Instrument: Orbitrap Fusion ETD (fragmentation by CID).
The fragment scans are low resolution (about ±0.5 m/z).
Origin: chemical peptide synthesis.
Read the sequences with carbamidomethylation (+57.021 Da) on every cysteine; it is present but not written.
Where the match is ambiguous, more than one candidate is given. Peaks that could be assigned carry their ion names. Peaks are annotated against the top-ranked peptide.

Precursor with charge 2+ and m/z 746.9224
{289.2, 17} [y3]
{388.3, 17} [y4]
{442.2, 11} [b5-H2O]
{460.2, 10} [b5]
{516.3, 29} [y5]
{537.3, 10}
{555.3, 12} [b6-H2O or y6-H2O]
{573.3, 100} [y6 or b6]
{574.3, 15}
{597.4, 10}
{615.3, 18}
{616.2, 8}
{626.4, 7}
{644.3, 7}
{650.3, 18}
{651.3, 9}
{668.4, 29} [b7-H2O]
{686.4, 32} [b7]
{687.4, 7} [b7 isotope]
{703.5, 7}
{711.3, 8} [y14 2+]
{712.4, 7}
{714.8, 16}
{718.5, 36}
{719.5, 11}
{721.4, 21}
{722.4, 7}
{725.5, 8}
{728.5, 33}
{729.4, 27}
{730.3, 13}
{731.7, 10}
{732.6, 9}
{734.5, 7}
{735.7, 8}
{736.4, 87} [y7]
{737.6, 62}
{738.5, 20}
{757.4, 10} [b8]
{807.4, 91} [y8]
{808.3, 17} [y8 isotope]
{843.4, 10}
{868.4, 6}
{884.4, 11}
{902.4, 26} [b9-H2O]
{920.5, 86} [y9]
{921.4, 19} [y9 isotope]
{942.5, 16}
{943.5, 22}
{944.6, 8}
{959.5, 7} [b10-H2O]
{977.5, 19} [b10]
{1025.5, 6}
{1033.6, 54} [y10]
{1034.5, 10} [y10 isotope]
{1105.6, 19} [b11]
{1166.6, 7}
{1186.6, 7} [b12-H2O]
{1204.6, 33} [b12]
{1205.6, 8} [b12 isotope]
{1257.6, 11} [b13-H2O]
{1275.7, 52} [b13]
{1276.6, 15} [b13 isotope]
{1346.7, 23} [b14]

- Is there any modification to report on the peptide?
  No, none to report.

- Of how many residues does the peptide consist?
  A total of 15 residues.

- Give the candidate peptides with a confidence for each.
  1) ASSTILLAYGQVAAK: very high

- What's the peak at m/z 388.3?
  m/z 388.3 = y4; the last 4 residues (VAAK), charge 1+.

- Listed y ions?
  y3, y4, y5, y7, y8, y9, y10 and y14.